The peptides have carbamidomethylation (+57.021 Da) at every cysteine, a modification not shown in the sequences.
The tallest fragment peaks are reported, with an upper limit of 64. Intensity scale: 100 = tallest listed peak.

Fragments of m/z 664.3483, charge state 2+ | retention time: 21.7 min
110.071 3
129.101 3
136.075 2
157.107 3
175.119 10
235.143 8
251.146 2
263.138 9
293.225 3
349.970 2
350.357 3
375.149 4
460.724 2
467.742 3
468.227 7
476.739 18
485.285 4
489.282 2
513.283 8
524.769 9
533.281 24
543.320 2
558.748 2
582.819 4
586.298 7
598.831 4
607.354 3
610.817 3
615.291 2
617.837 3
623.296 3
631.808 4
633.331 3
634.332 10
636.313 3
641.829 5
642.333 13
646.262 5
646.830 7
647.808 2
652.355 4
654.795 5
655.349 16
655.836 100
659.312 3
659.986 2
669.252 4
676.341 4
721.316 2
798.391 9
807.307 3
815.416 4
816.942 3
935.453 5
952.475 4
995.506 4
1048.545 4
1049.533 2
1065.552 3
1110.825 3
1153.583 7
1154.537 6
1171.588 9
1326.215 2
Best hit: YVLHYYRTGR
Posterior probability: 0.99
Chemical formula: C62H90N18O15 | Observed mass: 1326.682 Da
Marked peaks: 110.07 -> imm. H, 136.08 -> imm. Y, 157.11 -> y1-H2O, 175.12 -> y1, 235.14 -> a2, 263.14 -> b2, 467.74 -> y7-H2O²⁺, 468.23 -> y7-NH3²⁺, 476.74 -> y7²⁺, 485.29 -> a4, 489.28 -> y4, 513.28 -> b4, 524.77 -> y8-NH3²⁺, 533.28 -> y8²⁺, 582.82 -> y9²⁺, 634.33 -> y5-H2O, 652.36 -> y5, 655.35 -> precursor-H2O²⁺, 655.84 -> precursor-NH3²⁺, 676.34 -> b5, 798.39 -> y6-NH3, 815.42 -> y6, 935.45 -> y7-NH3, 952.48 -> y7, 995.51 -> b7, 1048.55 -> y8-NH3, 1065.55 -> y8, 1153.58 -> b9

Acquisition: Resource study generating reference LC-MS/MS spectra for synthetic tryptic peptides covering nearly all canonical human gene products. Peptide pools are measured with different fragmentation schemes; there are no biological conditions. Sample details: run type: standard. The data were collected using HCD fragmentation. Source: synthetic peptides.